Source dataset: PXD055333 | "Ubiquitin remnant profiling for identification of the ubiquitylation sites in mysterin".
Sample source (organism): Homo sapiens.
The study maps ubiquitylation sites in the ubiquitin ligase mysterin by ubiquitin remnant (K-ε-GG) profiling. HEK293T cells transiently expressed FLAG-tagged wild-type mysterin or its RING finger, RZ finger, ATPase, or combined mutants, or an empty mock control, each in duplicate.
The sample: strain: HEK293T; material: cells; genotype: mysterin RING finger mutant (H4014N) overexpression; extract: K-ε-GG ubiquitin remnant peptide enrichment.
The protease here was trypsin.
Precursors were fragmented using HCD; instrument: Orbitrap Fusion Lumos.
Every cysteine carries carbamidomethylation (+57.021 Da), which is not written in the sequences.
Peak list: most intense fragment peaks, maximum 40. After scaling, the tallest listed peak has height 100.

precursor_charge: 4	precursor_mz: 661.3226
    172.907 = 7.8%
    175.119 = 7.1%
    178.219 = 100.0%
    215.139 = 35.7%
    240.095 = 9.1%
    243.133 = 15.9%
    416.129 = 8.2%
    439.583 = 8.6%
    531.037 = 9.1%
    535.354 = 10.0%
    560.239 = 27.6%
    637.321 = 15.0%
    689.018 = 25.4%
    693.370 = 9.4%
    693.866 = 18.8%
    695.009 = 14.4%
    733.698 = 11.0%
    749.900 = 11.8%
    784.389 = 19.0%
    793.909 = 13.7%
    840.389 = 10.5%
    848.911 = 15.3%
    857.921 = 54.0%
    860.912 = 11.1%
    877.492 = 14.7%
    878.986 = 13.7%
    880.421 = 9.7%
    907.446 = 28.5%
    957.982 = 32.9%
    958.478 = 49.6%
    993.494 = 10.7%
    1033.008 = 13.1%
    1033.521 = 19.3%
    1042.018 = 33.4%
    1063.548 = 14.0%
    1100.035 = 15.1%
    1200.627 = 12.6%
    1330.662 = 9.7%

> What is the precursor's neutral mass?
2641.261 Da, found by subtracting 1.00728 from the m/z and multiplying the difference by 4.

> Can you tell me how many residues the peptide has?
Peptide length = 21 residues.

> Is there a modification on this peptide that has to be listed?
Yes, the peptide carries a diglycine remnant of ubiquitin on K18.

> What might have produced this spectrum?
IEAMDPATVEQQEHWFEK(gg)ALR, probability 0.99

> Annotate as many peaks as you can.
y1 (175.119), a2 (215.139), b2 (243.133), b5 (560.239), y16^3 (695.009), y11-H2O^2 (784.389), y12-H2O^2 (848.911), y12^2 (857.921), y6 (877.492), y13^2 (907.446), y14^2 (957.982), y14^2 M+1 (958.478), y15^2 (993.494), y16-H2O^2 (1033.008), y16-NH3^2 (1033.521), y16^2 (1042.018), y7 (1063.548), y8 (1200.627)

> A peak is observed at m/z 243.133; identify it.
The signal at m/z 243.133 is annotated b2: the first 2 residues (IE), charge 1+.

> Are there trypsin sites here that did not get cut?
No.

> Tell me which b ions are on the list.
b2 and b5.